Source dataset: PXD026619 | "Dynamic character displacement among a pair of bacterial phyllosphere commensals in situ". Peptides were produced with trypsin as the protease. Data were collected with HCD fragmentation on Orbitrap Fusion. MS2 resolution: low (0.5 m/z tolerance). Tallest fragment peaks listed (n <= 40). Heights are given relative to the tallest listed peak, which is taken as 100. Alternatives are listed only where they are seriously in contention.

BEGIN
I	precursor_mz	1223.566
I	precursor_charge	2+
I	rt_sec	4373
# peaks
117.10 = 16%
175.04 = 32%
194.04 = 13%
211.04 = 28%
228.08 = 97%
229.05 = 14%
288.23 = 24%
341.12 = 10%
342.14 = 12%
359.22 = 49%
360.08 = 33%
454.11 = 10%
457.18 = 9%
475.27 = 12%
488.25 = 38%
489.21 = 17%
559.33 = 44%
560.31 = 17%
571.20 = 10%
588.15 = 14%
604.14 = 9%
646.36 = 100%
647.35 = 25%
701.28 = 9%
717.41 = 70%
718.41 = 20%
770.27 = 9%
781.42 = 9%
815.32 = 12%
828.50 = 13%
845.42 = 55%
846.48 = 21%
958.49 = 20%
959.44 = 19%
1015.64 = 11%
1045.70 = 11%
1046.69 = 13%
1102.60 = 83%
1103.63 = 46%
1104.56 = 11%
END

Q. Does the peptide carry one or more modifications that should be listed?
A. No, none to report.

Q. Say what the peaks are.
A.
* 175.04 = y1
* 211.04 = b2-NH3
* 228.08 = b2
* 288.23 = y2
* 341.12 = b3
* 359.22 = y3
* 488.25 = y4
* 559.33 = y5
* 560.31 = y5 isotope
* 571.20 = b5
* 646.36 = y6
* 647.35 = y6 isotope
* 717.41 = y7
* 718.41 = y7 isotope
* 815.32 = b7
* 828.50 = y8-NH3
* 845.42 = y8
* 846.48 = y8 isotope
* 958.49 = y9
* 1045.70 = y10
* 1102.60 = y11
* 1103.63 = y11 isotope

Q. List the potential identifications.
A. VQIDDEDEADDVGSLQASAEALR
Match confidence: confident, 99%

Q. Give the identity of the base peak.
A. Ion: y6. m/z: 646.36. Corresponds to the last 6 residues (SAEALR), charge 1+.

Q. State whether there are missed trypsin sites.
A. No.

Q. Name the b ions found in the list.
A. b2, b3, b5 and b7.